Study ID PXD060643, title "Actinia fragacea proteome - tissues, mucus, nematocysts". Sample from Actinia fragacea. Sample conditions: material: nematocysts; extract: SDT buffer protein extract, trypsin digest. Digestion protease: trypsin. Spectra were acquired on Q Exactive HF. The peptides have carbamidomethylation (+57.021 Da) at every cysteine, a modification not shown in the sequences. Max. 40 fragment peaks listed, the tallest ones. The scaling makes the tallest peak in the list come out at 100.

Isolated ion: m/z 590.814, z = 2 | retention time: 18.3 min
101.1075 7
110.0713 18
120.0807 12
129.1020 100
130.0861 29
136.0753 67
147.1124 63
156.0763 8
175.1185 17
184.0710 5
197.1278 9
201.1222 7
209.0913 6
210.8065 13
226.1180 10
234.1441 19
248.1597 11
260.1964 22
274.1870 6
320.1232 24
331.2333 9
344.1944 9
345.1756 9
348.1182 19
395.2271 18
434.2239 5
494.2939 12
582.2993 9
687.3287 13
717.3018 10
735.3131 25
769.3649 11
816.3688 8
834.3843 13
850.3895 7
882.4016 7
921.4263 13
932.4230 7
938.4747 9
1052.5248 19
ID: KNTDEVYAIK, probability 0.99
Chemical formula: C52H85N13O18
Calculated monoisotopic mass: 1179.6136 Da
Intensity explained: 58%
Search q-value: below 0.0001
Source protein: Protein kinase C (LOC116297255, A0A6P8I1B0)
Location: 357-366
Measured neutral mass: 1179.613 Da
Residues whose order the peaks leave open: D4-V6
Ion assignments: 101.1075 [a(1)] | 129.1020 [y(1)-H2O] | 130.0861 [y(1)-NH3] | 136.0753 [imm(Y)] | 147.1124 [y(1)] | 226.1180 [b(2)-NH3] | 260.1964 [y(2)] | 331.2333 [y(3)] | 344.1944 [b(3)] | 494.2939 [y(4)] | 582.2993 [prec-NH3++] | 687.3287 [b(6)] | 850.3895 [b(7)] | 921.4263 [b(8)] | 938.4747 [y(8)] | 1052.5248 [y(9)]